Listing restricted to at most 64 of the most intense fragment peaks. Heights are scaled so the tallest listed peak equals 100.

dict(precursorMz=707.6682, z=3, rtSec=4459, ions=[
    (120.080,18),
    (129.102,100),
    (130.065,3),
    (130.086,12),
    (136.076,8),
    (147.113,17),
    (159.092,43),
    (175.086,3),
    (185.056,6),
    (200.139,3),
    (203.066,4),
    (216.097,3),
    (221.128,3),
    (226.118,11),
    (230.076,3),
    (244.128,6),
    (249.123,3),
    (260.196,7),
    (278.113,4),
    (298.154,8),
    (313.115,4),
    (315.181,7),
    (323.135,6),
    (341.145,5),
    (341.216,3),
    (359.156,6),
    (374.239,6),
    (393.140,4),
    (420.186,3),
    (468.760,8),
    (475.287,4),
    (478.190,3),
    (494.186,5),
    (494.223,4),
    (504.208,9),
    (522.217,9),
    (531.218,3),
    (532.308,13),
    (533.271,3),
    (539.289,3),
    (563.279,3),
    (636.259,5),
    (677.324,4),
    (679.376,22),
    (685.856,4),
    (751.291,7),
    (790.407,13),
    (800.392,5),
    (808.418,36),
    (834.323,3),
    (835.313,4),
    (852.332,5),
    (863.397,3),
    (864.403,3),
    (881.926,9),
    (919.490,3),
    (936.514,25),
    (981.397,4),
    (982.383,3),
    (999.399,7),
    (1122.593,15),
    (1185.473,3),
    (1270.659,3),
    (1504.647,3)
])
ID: DDKYNDTFWKEFGTNIK
Probability correct: 98%
Modified residues: none; Chemical formula: C97H137N23O31; Monoisotopic mass: 2119.9851 Da; Precursor mass error: -1.1 ppm; Bonds covered: 14 of 16; Source protein: Endoplasmin (HSP90B1, P14625); Position in protein: 477-493; Protein's organism: Homo sapiens; Precursor neutral mass: 2119.983 Da
Peak annotations:
ion	m/z
imm F	120.08
y1-H2O	129.10
y1-NH3	130.09
imm Y	136.08
y1	147.11
imm W	159.09
a2	203.07
internal-TN	216.10
internal-TF-CO	221.13
internal-ND	230.08
internal-DK	244.13
internal-TF	249.12
y2	260.20
internal-YN	278.11
internal-WK	315.18
b3-H2O	341.15
b3	359.16
y3	374.24
internal-YND	393.14
internal-FGTN	420.19
y8(2+)	468.76
y4	475.29
internal-NDTF	478.19
internal-YNDT	494.19
a4	494.22
b4-H2O	504.21
b4	522.22
y5	532.31
b5	636.26
y6	679.38
y11(2+)	685.86
b6	751.29
y7-H2O	790.41
y13(2+)	800.39
y7	808.42
b7-H2O	834.32
b7-NH3	835.31
b7	852.33
y14(2+)	881.93
y8-NH3	919.49
y8	936.51
b8-H2O	981.40
b8-NH3	982.38
b8	999.40
y9	1122.59
b9	1185.47

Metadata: Source organism: Homo sapiens. The sample: clinical group: histologically normal; time: fetal; material: gut; extract: basic reversed-phase peptide fractionation; method: basic reversed-phase fractionation, LTQ Orbitrap Elite; fraction: 20. Fragmented using HCD.